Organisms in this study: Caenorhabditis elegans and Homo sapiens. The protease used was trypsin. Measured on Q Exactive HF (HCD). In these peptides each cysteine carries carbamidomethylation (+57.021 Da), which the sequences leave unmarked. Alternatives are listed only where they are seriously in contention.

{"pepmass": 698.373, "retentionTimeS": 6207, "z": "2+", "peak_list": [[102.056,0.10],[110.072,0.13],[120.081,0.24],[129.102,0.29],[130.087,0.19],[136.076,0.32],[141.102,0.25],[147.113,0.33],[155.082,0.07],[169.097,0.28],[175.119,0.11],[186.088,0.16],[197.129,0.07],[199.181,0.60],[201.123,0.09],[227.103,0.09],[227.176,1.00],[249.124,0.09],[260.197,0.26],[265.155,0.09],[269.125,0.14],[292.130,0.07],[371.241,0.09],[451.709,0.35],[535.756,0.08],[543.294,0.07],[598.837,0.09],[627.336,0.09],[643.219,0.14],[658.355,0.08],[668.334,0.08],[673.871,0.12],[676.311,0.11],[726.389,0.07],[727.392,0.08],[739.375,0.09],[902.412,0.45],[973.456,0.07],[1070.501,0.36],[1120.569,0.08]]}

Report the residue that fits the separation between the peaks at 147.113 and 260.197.
The residue matching the gap of 113.084 is leucine or isoleucine (L/I), residue mass 113.084.

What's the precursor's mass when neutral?
The value is 1394.731 Da, the product of (m/z − 1.00728) and 2.

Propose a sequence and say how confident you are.
LLVPAPEGEDDLK
Confidence: 0.99

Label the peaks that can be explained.
102.056 imm. E | 129.102 y(1)-18 | 130.087 y(1)-17 | 141.102 internal PA-28 | 147.113 y(1) | 169.097 internal PA | 197.129 internal VP | 199.181 a(2) | 227.103 internal PE | 227.176 b(2) | 260.197 y(2) | 451.709 y(8)^2+ | 535.756 y(10)^2+ | 643.219 internal PEGEDD | 676.311 y(6) | 902.412 y(8) | 973.456 y(9) | 1070.501 y(10)

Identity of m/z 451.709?
The peak at m/z 451.709 is assigned to y(8)^2+, which represents the last 8 residues (PEGEDDLK), charge 2+.